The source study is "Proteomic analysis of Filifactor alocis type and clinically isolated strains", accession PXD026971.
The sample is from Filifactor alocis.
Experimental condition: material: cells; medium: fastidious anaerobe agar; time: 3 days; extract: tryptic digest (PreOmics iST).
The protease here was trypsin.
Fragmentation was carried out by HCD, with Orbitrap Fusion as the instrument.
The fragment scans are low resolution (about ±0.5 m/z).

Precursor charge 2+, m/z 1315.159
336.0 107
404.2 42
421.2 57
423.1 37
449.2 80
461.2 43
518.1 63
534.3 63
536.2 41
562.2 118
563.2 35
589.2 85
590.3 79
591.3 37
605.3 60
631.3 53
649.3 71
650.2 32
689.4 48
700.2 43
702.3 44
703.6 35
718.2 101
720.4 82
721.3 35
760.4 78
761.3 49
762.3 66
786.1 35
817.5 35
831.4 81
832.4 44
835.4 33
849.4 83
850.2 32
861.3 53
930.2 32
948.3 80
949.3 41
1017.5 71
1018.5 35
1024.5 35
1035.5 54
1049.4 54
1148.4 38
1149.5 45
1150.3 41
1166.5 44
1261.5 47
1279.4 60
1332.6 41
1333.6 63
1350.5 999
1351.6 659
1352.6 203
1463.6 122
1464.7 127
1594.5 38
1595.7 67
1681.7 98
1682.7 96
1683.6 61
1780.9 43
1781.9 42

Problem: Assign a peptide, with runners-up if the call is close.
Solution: GYDILSAEVSMIPQTYTAVEGSAVK, 0.99

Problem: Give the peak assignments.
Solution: 336.0 b3 | 404.2 y4 | 421.2 a4 | 449.2 b4 | 461.2 y5 | 534.3 a5 | 562.2 b5 | 563.2 b5 isotope | 631.3 b6-H2O | 649.3 b6 | 650.2 b6 isotope | 689.4 y7 | 702.3 b7-H2O | 720.4 b7 | 721.3 b7 isotope | 760.4 y8 | 761.3 y8 isotope | 831.4 b8-H2O | 832.4 b8-H2O isotope | 849.4 b8 | 850.2 b8 isotope | 861.3 y9 | 948.3 b9 | 949.3 b9 isotope | 1017.5 b10-H2O | 1018.5 b10-H2O isotope | 1024.5 y10 | 1035.5 b10 | 1148.4 b11-H2O | 1166.5 b11 | 1261.5 b12-H2O | 1279.4 b12 | 1332.6 y13-H2O | 1333.6 y13-NH3 | 1350.5 y13 | 1351.6 y13 isotope | 1463.6 y14 | 1464.7 y14 isotope | 1681.7 y16 | 1682.7 y16 isotope | 1780.9 y17 | 1781.9 y17 isotope

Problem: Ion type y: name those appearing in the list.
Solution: y4, y5, y7, y8, y9, y10, y13, y14, y16 and y17.

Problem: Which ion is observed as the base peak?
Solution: m/z 1350.5 is labelled y13, which refers to the last 13 residues (PQTYTAVEGSAVK), charge 1+.